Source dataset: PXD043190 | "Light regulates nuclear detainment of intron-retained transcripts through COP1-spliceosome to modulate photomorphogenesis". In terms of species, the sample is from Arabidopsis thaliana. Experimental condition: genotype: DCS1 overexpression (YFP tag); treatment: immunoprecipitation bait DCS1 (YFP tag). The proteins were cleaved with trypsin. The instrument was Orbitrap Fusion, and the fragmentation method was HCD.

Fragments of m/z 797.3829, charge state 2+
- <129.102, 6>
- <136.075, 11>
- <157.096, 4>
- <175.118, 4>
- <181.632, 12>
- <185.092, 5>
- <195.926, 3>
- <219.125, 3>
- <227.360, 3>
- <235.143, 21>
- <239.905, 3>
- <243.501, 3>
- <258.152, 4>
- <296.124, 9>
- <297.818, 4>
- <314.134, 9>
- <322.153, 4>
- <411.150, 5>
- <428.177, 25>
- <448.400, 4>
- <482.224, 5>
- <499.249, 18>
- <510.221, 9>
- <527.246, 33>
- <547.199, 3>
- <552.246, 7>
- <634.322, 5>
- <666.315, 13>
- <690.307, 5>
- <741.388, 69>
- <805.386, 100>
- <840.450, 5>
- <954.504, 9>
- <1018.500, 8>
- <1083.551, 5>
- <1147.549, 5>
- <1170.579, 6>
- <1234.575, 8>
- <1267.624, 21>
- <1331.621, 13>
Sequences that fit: {"VYPSENVPGVTEM(+15.99)R": "confident, 99%"}
Mods: oxidation on M13
Chemical formula: C68H108N18O24S
Monoisotopic mass: 1592.7505 Da
Error: +0.5 ppm
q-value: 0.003
Order not shown by the fragments: V1-Y2, P8-V10, T11-E12
Fragment ions: 175.118 is y1, 322.153 is y2, 552.246 is y4, 805.386 is y7, 1018.500 is y9, 1147.549 is y10, 1234.575 is y11, 1331.621 is y12, 666.315 is y12++, 690.307 is b6, 741.388 is y7-CH4SO, 840.450 is y8-CH4SO, 954.504 is y9-CH4SO, 1170.579 is y11-CH4SO, 1267.624 is y12-CH4SO, 235.143 is a2, 129.102 is internal-GV-CO, 157.096 is internal-GV, 185.092 is internal-PS, 296.124 is internal-PSE-H2O, 314.134 is internal-PSE, 428.177 is internal-PSEN, 527.246 is internal-PSENV, 136.075 is imm. Y